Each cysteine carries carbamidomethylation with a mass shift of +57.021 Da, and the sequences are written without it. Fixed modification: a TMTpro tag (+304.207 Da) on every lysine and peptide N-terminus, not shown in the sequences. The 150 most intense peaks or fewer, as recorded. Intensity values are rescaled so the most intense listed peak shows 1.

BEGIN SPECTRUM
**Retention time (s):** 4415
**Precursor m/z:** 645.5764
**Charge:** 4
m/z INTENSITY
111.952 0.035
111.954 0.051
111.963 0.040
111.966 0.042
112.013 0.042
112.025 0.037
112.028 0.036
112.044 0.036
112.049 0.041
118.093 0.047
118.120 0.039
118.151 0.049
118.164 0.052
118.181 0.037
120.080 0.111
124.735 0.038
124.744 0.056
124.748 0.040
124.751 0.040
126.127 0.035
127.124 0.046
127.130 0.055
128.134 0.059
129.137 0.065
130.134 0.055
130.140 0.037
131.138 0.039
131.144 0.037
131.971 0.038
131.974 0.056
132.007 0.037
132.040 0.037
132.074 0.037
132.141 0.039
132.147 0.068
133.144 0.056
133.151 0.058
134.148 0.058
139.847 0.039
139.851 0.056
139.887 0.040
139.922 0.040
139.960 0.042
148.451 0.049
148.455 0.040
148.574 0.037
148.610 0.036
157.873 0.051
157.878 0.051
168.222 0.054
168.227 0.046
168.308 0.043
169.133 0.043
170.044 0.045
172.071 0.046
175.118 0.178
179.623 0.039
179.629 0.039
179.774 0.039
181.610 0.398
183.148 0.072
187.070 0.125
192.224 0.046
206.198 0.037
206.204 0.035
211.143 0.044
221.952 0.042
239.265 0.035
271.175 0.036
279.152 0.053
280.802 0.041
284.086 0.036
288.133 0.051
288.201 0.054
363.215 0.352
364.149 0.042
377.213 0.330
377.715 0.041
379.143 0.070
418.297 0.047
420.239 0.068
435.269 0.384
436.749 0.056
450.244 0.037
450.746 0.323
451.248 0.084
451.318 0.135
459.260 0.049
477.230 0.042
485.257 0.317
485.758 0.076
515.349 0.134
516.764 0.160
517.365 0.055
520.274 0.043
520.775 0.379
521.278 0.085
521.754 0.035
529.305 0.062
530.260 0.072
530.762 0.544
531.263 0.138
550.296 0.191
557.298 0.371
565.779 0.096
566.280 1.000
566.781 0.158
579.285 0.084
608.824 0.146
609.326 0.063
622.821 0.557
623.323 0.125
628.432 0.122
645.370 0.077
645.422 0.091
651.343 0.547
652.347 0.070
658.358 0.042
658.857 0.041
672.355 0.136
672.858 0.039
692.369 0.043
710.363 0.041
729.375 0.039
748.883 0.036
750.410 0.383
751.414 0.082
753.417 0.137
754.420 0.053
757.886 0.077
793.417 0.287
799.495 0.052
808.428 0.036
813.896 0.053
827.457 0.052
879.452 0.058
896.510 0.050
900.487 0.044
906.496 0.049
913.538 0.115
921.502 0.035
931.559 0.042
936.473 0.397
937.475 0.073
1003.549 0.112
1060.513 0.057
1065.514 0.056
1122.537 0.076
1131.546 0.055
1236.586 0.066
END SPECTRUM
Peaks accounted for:
120.08 immonium F
126.13 reporter ion
127.12 reporter ion
127.13 reporter ion
128.13 reporter ion
129.14 reporter ion
130.13 reporter ion
130.14 reporter ion
131.14 reporter ion
131.14 reporter ion
132.14 reporter ion
132.15 reporter ion
133.14 reporter ion
133.15 reporter ion
134.15 reporter ion
172.07 internal NG
175.12 y1
187.07 internal GE
271.18 y2-NH3
279.15 b2++
288.20 y2
364.15 internal TDF
377.21 b4++
377.72 b4++ isotope
379.14 internal FCA
420.24 b1
435.27 y3
450.75 b5++
451.25 b5++ isotope
477.23 internal TDFL
521.75 b6-H2O++
529.31 a2
530.76 b6++
531.26 b6++ isotope
550.30 y4
557.30 b2
566.28 b7++
566.78 b7++ isotope
622.82 b8++
623.32 b8++ isotope
651.34 y5
652.35 y5 isotope
672.36 b9++
672.86 b9++ isotope
729.38 b10++
748.88 b11-H2O++
750.41 y6
751.41 y6 isotope
753.42 b4
754.42 b4 isotope
757.89 b11++
813.90 b12-NH3++
879.45 y7
900.49 b5
936.47 y8
937.48 y8 isotope
1060.51 b6
1065.51 y9
1122.54 y10
1131.55 b7
1236.59 y11
Plausible peptides:
1. DHPVFCALVNGEGEVTDFLR (very high)
PTMs: only the fixed ones
Formula: C108[13C]7H176N28[15N]2O35S
Calculated monoisotopic mass: 2578.2811 Da
Intensity explained: 57%
Protein match: Transcription elongation factor SPT6 (SUPT6H, Q7KZ85)
Protein's organism: Homo sapiens
Neutral mass: 2578.276 Da
Residues the ladder does not order: P3-V4

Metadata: Derived from Homo sapiens. Sample details: material: Merkel cell carcinoma cells. The protein sample was treated with trypsin for digestion. Instrument: Orbitrap Eclipse; fragmentation: HCD.